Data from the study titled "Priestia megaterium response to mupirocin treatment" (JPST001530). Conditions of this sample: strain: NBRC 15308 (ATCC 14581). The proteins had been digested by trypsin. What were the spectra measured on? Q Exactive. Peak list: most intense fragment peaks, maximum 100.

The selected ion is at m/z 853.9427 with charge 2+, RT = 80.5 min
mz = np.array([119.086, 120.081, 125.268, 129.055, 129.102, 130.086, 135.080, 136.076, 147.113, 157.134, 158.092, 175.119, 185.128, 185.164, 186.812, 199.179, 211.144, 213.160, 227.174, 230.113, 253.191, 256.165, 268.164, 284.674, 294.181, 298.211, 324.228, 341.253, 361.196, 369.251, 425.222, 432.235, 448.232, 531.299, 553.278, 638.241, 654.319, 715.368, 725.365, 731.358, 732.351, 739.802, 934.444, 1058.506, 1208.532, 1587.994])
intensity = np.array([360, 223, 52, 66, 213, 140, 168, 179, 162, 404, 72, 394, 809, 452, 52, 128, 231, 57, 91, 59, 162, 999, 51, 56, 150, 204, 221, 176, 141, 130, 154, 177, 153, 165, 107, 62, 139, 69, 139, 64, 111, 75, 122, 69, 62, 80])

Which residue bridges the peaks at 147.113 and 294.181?
A gap of 147.068 fits phenylalanine (F), residue mass 147.068.

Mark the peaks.
147.11: y(1) +K, 294.18: y(2) +F, 425.22: y(3) +M, 553.28: y(5) +GA, 725.37: y(7) +AT, 185.13: b(2) +LA, 256.17: b(3) +A, 369.25: b(4) +L, 129.10: y(1)-18, 130.09: y(1)-17, 1208.53: y(11)-17, 157.13: a(2), 341.25: a(4), 199.18: internal-LL-28, 227.17: internal-LL, 230.11: internal-ATG, 298.21: internal-ALL, 120.08: imm(F)

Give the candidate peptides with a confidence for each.
#1 LAALLEQNEATGAMFK, 0.99

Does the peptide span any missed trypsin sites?
No missed cleavages.